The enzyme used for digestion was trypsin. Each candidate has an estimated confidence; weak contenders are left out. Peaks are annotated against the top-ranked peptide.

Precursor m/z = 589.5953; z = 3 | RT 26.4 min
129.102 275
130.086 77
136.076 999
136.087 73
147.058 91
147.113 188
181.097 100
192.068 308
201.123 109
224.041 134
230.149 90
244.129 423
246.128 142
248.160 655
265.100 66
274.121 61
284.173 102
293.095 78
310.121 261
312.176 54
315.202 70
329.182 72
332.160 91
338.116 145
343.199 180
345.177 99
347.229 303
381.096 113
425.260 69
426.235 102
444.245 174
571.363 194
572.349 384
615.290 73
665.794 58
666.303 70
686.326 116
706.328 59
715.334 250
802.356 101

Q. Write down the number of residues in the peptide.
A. It has 14 residues.

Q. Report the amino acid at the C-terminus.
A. K = lysine.

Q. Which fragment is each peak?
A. 147.113 [y1], 284.173 [y2], 615.290 [y5], 686.326 [y6], 665.794 [y11²⁺], 715.334 [y12²⁺], 802.356 [y13²⁺], 338.116 [b2], 129.102 [y1-H2O], 130.086 [y1-NH3], 706.328 [y12-H2O²⁺], 310.121 [a2], 329.182 [EKA internal], 136.076 [Y immonium]

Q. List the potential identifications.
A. YC[+71.0371]VEEEEKAAEMHK - 99%

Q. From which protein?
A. General transcription factor II-I (Gtf2i, Q9ESZ8), residues 79 to 92.